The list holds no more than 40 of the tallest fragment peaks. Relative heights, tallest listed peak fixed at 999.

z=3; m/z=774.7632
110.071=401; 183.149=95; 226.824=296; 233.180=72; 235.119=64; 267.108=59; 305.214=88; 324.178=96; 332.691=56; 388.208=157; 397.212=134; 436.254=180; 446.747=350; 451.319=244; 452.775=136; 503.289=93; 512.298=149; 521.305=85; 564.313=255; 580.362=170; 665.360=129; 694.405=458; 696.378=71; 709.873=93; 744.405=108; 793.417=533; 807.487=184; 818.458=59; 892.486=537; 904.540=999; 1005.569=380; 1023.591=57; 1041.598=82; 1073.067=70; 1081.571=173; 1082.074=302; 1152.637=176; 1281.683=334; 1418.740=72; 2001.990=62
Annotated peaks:
ion	m/z
y1	451.319
y2	580.362
y3	694.405
y4	807.487
y5	904.540
y5^2	452.775
y6	1041.598
y6^2	521.305
b1	436.254
b2	564.313
b3	665.360
b4	793.417
b5	892.486
b6	1005.569
b7	1152.637
b8	1281.683
b9	1418.740
b9^2	709.873
y6-H2O	1023.591
y6-H2O^2	512.298
int(HP)	235.119
int(EH)	267.108
imm H	110.071
cleaved tag	305.214
Proposed sequence: [TMTpro]-MQTQVLFEHPLNEK[TMTpro]
Probability: 0.99
Mods: a TMTpro tag on the N-terminus and a TMTpro tag on K14
Formula: C92[13C]14H170N22[15N]4O29S
Calculated monoisotopic mass: 2321.2699 Da
Mass error: -0.9 ppm
Bond coverage: 13 of 13
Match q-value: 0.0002
Precursor neutral mass: 2321.268 Da

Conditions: Proteins were subjected to digestion with trypsin. Run on Orbitrap Fusion Lumos.